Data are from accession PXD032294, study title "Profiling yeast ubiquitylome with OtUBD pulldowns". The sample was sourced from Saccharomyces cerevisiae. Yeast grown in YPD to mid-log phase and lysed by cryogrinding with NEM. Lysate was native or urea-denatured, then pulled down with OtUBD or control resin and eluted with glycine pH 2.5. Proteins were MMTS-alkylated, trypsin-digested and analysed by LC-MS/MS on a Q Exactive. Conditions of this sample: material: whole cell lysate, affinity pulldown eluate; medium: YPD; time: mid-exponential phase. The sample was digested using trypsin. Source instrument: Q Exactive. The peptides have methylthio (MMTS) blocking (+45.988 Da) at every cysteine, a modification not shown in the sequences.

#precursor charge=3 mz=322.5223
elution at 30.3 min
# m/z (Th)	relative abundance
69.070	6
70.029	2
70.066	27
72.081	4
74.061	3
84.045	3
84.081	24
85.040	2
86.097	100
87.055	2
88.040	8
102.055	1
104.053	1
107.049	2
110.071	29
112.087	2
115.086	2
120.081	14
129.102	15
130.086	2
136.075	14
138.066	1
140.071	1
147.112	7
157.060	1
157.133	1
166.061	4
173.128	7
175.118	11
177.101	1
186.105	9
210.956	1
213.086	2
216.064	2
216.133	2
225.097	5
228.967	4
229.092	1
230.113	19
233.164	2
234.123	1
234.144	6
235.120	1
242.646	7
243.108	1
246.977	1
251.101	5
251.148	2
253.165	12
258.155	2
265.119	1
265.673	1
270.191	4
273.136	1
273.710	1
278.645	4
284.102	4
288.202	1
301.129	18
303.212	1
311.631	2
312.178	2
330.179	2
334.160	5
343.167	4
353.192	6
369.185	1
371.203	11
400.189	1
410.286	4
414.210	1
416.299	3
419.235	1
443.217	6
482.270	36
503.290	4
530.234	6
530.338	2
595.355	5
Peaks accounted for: 70.066 imm. P; 74.061 y1++; 84.081 imm. K-NH3; 86.097 imm. L/I; 88.040 imm. D; 110.071 imm. H; 112.087 imm. R-NH3; 129.102 y1-H2O; 130.086 y1-NH3; 147.112 y1; 175.118 b3-H2O++; 177.101 y3-H2O++; 186.105 y3++; 213.086 PD internal; 216.133 y2-H2O; 225.097 HS internal; 234.144 y2; 242.646 y4++; 251.148 IH internal; 253.165 b2-NH3; 270.191 b2; 353.192 y3-H2O; 369.185 RPD internal; 371.203 y3; 482.270 b4; 595.355 b5
Rank 1: LRPDIHSK - 0.99
Molecular formula: C42H72N14O12
Calculated mass: 964.5454 Da
Mass error: -0.4 ppm
Share of listed intensity explained: 64%
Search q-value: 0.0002
Protein's organism: Saccharomyces cerevisiae
Order not fixed by the main ion series: L1-R2, P3-D4